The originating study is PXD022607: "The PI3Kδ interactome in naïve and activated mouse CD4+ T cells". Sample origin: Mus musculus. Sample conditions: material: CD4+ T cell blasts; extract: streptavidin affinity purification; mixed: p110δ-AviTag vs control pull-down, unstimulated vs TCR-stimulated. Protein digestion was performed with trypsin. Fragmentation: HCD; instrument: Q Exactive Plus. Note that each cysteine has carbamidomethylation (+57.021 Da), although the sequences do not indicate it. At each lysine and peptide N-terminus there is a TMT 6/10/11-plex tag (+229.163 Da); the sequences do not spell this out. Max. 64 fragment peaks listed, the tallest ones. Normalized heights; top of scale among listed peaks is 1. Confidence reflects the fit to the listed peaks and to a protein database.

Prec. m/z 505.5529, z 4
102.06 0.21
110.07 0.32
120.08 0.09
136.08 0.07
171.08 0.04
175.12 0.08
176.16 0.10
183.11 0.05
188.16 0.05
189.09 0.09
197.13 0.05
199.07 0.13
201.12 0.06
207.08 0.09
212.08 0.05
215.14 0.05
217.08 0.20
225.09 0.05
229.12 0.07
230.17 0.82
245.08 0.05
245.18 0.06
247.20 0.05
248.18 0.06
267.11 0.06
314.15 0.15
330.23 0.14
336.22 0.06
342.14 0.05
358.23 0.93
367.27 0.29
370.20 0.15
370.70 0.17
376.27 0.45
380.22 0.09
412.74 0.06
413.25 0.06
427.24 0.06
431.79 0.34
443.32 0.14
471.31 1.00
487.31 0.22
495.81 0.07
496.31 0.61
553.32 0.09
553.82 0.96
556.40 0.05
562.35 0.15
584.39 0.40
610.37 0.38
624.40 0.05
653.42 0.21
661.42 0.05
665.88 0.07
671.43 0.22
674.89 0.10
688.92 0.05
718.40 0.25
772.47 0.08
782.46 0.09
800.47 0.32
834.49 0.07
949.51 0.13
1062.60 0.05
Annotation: 376.27: y1 +K | 367.27: y2^2+ +K | 245.18: y2^3+ | 431.79: y3^2+ +E | 496.31: y4^2+ +E | 553.82: y5^2+ +D | 610.37: y6^2+ +L | 674.89: y7^2+ +E | 718.40: y8^2+ +S | 358.23: b1 +Q | 471.31: b2 +L | 584.39: b3 +L | 671.43: b4 +S | 800.47: b5 +E | 487.31: y4-18^2+ | 665.88: y7-18^2+ | 653.42: b4-18 | 782.46: b5-18 | 330.23: a1 | 443.32: a2 | 556.40: a3 | 772.47: a5 | 183.11: int(LS-18) | 189.09: int(SE-28) | 199.07: int(SE-18) | 201.12: int(LS) | 217.08: int(SE) | 229.12: int(LD) | 245.08: int(DE) | 102.06: imm. E | 230.17: whole tag
Peptide: QLLSELDEEKK (very high)
Chemical formula: C81[13C]12H158N17[15N]3O28
Monoisotopic mass: 2018.1868 Da
Share of listed intensity explained: 77%
Bonds covered: 10 of 10
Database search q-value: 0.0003
Protein: SH3 domain-containing kinase-binding protein 1 (Sh3kbp1, Q8R550)
Organism: Mus musculus
Order not shown by the fragments: none